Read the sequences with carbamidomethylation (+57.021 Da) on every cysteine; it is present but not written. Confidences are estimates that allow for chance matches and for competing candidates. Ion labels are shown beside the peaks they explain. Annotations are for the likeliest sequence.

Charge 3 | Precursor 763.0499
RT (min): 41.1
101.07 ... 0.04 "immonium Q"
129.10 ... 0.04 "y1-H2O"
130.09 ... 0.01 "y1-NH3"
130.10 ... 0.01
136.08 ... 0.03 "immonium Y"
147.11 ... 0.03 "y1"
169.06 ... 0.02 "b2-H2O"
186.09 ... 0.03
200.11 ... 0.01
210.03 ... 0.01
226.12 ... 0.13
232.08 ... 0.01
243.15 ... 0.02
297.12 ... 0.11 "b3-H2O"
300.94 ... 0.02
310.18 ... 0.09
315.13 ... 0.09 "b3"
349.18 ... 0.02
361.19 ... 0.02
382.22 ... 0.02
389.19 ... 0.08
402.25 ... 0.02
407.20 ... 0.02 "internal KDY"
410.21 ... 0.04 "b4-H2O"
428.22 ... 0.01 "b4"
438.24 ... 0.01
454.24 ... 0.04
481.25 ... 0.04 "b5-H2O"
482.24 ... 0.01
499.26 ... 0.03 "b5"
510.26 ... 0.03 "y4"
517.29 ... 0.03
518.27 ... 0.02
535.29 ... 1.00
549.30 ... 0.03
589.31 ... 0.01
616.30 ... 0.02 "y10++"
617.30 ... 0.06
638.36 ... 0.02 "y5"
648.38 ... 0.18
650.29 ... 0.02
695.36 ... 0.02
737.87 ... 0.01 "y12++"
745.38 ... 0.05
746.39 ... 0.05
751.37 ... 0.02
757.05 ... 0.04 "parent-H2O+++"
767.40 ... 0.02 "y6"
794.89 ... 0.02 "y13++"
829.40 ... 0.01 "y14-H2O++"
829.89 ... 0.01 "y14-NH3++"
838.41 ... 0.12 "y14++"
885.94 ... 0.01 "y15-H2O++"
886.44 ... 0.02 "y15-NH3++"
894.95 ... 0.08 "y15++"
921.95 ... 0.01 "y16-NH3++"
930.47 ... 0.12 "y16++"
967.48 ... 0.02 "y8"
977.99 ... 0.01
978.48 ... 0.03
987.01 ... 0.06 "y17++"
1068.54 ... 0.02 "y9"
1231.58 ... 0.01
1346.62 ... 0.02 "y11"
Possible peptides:
- EGQLAISNKDYTEAEKSFEK, 0.99
Mods: none
Share of listed intensity explained: 36%
Bond coverage: 14 of 19
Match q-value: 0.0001
Precursor neutral mass: 2286.128 Da

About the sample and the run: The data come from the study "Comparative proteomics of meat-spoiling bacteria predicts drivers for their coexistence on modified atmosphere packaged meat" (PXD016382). Digestion protease: trypsin. Spectra from Q Exactive HF-X, fragmentation method HCD.